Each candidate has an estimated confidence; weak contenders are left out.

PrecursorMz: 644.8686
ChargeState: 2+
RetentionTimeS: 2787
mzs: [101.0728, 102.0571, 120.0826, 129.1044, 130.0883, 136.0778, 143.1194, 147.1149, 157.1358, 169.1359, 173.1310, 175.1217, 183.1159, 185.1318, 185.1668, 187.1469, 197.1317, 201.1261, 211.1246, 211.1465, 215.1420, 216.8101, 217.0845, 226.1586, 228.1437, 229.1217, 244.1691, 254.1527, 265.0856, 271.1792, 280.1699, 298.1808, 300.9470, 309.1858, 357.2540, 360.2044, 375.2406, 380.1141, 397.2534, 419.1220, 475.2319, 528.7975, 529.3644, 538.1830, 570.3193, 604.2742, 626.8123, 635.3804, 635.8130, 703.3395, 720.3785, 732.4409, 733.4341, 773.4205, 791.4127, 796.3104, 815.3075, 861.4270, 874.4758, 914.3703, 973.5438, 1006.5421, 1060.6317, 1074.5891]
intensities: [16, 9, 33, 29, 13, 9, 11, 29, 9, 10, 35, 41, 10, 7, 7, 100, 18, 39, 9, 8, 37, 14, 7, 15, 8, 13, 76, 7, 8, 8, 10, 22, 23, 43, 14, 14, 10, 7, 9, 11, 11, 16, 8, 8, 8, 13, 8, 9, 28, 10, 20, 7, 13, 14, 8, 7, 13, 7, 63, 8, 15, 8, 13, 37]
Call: LTTVTEDLQIR
Confidence: almost certain
Chemical formula: C55H97N15O20
Calculated mass: 1287.7034 Da
Mass error: +14.9 ppm
Explained intensity: 35%
Backbone bonds with an ion: 5 of 10
Protein: Trigger factor (tig, A0A1D2L5E3)
Protein positions: 403-413
Taxon: Brochothrix thermosphacta
Neutral mass: 1287.723 Da
Residues whose order the peaks leave open: L1-T2, E6-I10
Fragment matches: 101.0728 (imm Q), 102.0571 (imm E), 175.1217 (y(1)), 187.1469 (a(2)), 197.1317 (b(2)-H2O), 215.1420 (b(2)), 271.1792 (y(2)-NH3), 298.1808 (b(3)-H2O), 397.2534 (b(4)-H2O), 528.7975 (y(9)-H2O++), 773.4205 (y(6)), 874.4758 (y(7)), 973.5438 (y(8)), 1074.5891 (y(9))

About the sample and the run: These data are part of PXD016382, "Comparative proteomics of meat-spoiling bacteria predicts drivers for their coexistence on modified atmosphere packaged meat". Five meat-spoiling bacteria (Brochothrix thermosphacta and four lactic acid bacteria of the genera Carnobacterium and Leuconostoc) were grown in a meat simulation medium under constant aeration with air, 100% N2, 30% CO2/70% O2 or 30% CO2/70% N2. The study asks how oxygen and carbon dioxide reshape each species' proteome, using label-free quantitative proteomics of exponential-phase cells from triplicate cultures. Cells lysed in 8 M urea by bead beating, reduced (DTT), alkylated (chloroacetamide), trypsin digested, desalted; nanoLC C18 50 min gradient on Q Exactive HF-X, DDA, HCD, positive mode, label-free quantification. Recorded for this sample: material: bacterial cells; medium: meat simulation medium; time: exponential growth phase. Digestion of the proteins employed trypsin. Precursors were fragmented using HCD; instrument: Q Exactive HF-X.